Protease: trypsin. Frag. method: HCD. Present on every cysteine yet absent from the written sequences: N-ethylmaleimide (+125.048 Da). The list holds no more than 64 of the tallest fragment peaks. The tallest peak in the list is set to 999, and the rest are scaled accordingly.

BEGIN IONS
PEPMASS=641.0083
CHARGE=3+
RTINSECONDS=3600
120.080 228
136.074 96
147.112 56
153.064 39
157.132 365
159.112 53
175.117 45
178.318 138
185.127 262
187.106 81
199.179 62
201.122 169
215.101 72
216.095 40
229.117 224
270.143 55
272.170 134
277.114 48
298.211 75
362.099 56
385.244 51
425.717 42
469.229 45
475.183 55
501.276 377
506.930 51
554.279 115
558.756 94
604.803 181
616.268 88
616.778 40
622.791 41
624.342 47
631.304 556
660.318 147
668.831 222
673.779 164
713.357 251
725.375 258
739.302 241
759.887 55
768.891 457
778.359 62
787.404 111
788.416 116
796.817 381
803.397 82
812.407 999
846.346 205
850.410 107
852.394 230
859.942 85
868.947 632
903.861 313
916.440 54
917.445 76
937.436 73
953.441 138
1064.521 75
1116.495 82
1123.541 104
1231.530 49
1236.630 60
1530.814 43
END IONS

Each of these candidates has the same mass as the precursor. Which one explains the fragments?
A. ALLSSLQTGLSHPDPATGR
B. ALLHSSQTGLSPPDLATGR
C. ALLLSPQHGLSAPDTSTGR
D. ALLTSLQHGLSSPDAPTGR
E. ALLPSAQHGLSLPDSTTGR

Select A (ALLSSLQTGLSHPDPATGR).

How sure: 99%
Peak assignments: 812.407: y16++, 868.947: y17++, 768.891: y15++, 501.276: y5, 157.132: a2, 185.127: b2, 725.375: y14++, 713.357: y7, 668.831: y13++, 604.803: y12++, 201.122: int LS, 660.318: y13-NH3++, 554.279: y11++, 850.410: y8, 859.942: y17-H2O++, 803.397: y16-H2O++, 298.211: b3, 937.436: y9, 270.143: int PAT, 759.887: y15-H2O++, 385.244: b4, 175.117: y1, 469.229: y9++, 425.717: y8++